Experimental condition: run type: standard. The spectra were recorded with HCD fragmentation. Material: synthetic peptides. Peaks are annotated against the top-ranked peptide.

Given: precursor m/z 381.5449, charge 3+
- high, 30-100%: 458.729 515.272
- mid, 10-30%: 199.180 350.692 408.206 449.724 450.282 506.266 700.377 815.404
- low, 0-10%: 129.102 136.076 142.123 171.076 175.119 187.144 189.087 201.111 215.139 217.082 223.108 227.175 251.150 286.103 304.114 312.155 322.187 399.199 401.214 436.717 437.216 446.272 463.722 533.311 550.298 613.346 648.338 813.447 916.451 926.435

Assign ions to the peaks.
y1 175.119, y2 322.187, y3 450.282, y4 613.346, y5 700.377, y5^2 350.692, y6 815.404, y6^2 408.206, y7 916.451, y7^2 458.729, y8^2 515.272, b2 227.175, y6-18^2 399.199, y7-18^2 449.724, y8-18^2 506.266, a2 199.180, internal LT-28 187.144, internal TD-28 189.087, internal LT 215.139, internal TD 217.082, internal TDS-18 286.103, internal TDS 304.114, imm Y 136.076

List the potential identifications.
{"ILTDSYKFR": "confident, 99%"}

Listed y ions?
y1, y2, y3, y4, y5, y6, y7 and y8.

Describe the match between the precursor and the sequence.
Calculated m/z: 381.5450; error: -0.3 ppm.

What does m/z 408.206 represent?
The signal at m/z 408.206 is annotated y6^2: the last 6 residues (DSYKFR), charge 2+.